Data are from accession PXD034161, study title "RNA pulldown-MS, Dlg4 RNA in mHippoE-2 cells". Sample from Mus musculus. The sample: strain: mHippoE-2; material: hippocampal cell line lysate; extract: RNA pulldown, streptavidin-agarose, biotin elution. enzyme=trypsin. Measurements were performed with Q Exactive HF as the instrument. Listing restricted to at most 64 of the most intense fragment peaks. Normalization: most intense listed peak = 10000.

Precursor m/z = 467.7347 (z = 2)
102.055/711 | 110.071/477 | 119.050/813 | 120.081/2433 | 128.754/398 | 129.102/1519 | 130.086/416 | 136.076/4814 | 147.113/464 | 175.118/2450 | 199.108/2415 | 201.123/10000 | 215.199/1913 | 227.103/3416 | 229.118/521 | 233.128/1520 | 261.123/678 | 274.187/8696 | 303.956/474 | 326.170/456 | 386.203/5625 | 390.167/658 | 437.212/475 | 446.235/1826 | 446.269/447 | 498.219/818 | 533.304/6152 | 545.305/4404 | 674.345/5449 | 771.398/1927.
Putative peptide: YPEVGDVR - 0.99
Monoisotopic mass: 933.4556 Da
Error: -0.8 ppm
Backbone bonds with an ion: 6 of 7
Organism: Mus musculus
Neutral mass: 933.455 Da
Annotated peaks: 175.118: y1; 274.187: y2; 446.235: y4; 545.305: y5; 674.345: y6; 771.398: y7; 386.203: y7^2; 261.123: b2; 390.167: b3; 233.128: a2; 199.108: int(PE-28); 201.123: int(EV-28); 227.103: int(PE); 229.118: int(EV); 326.170: int(PEV); 498.219: int(PEVGD); 102.055: Imm-E; 136.076: Imm-Y